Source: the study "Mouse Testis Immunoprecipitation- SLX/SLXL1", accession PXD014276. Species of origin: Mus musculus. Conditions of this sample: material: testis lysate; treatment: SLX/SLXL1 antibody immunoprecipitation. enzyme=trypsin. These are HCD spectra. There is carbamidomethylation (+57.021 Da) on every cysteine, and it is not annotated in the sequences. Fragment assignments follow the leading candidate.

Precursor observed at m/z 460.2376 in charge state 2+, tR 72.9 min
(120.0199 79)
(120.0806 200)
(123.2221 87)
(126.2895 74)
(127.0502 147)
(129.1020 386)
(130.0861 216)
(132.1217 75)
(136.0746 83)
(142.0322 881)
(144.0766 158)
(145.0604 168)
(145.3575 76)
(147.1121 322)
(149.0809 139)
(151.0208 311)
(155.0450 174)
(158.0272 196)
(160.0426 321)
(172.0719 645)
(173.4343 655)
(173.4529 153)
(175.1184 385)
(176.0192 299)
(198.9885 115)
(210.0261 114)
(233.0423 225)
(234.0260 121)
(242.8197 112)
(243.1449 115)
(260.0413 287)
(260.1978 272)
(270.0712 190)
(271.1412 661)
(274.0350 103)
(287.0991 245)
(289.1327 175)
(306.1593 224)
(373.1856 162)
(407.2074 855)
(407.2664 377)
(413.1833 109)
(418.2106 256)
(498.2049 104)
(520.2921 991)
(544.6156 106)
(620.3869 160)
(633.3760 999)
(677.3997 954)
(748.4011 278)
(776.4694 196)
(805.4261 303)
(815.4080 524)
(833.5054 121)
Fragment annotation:
175.12 y1
306.16 y2
407.21 y3
520.29 y4
633.38 y5
748.40 y6
805.43 y7
172.07 b2
287.10 b3
289.13 y2-NH3
155.05 b2-NH3
270.07 b3-NH3
144.08 a2
Hits:
- NGDLLTMR | very strong
PTMs: none; Formula: C37H66N12O13S; Calculated monoisotopic mass: 918.4593 Da; Precursor error: +1.5 ppm; Intensity explained: 36%; Organism: Mus musculus; Order not shown by the fragments: none